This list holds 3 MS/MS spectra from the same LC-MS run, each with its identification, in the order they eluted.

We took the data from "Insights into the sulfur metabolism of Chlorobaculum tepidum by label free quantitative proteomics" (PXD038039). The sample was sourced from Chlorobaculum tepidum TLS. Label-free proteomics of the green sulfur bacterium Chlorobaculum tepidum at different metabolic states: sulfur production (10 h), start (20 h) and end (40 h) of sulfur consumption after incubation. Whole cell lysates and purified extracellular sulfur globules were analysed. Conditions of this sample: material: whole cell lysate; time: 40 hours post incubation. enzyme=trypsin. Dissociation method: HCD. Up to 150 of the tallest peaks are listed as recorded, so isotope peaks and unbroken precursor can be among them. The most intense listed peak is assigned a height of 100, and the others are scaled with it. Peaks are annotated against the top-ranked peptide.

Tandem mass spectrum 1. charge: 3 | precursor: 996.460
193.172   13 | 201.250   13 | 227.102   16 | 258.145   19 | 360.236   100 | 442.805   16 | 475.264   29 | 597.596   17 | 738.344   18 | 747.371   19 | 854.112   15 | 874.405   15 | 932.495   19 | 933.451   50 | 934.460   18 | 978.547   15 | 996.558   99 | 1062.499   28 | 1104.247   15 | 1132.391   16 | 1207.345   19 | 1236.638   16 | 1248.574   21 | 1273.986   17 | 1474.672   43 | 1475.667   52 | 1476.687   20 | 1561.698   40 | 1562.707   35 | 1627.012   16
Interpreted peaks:
227.102,int PE
258.145,int GIS
360.236,y3
475.264,y4
747.371,y7
933.451,y8
934.460,y8 M+1
1062.499,y9
1248.574,y10
1474.672,y12
1475.667,y12 M+1
1561.698,y13
1562.707,y13 M+1
ID: VGISSADASSTSYTVSPEWEWNSAN[+0.9840]GKR
Match probability: 85%
Neutral mass: 2986.358 Da | Order not shown by the fragments: V1-V15, P17-E18, N22-A24, G26-R28

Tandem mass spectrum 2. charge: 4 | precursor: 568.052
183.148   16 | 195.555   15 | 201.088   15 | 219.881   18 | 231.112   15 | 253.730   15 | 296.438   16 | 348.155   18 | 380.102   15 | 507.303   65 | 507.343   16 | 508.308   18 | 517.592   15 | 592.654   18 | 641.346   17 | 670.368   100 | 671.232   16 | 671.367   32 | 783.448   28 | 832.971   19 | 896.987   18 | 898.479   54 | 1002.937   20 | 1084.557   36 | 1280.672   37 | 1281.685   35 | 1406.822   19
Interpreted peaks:
201.088,int AE
348.155,int EFA
507.303,y4
508.308,y4 M+1
670.368,y5
671.367,y5 M+1
783.448,y6
896.987,y15^2+
898.479,y7
1084.557,y8
1280.672,y10
1281.685,y10 M+1
ID: AGEFAEALKAPVWDIYFGRK isolated at M+1
Match probability: 90%
Neutral mass: 2268.179 Da (M+1 peak) | Order not shown by the fragments: A1-A5, E6-A10, P11-V12, F17-K20

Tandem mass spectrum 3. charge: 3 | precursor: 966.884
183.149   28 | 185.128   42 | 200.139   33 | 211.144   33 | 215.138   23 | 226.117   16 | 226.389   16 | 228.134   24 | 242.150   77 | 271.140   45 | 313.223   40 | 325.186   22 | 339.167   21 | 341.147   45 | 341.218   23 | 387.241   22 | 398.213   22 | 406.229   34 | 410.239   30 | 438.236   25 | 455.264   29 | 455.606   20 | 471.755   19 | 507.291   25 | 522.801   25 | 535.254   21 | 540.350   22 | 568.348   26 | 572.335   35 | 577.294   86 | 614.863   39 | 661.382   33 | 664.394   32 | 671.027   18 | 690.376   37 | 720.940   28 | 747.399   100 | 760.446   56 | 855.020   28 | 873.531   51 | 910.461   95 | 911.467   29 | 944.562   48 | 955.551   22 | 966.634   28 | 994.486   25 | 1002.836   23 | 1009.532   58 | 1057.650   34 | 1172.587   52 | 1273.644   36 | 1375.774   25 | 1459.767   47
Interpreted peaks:
183.149,int LP-28
185.128,b2
200.139,y2-18
211.144,int LP
215.138,int LT
228.134,int NL
242.150,b3
271.140,int GVN
313.223,a4
325.186,int NLP
341.218,b4
406.229,y4
438.236,b5-17
455.264,b5
540.350,a6
568.348,b6
577.294,y6
614.863,b12^2+
661.382,int PLNKHA
664.394,b13^2+
690.376,y7
720.940,b14^2+
747.399,y8
855.020,b17-17^2+
910.461,y9
911.467,y9 M+1
1009.532,y10
1172.587,y11
1273.644,y12
ID: LAGVNLPLNKHAVIALTYVYGIGNTSAK isolated at M+1
Match probability: 99%
Neutral mass: 2897.630 Da (M+1 peak) | Order not shown by the fragments: L1-A2, P7-A12, A15-L16, G23-N24, T25-K28